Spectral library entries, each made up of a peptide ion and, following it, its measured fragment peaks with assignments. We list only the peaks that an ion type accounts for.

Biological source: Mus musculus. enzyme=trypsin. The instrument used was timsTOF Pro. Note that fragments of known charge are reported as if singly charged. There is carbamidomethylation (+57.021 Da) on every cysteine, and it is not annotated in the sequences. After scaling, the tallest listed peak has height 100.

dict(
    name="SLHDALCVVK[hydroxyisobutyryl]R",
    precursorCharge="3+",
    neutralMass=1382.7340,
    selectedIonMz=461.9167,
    peak_list={244.660: (4, "y3++"), 319.173: (3, "b6++"), 389.250: (22, "y2"), 453.208: (7, "b4"), 488.317: (100, "y3"), 524.244: (28, "b5"), 587.386: (82, "y4"), 592.320: (4, "y9++"), 609.330: (17, "a6"), 637.328: (61, "b6"), 747.418: (55, "y5"), 797.359: (71, "b7"), 896.425: (31, "b8"), 995.500: (3, "b9"), 1209.620: (3, "b10"), 1383.740: (19, "p")}
)
Estimated confidence: fairly high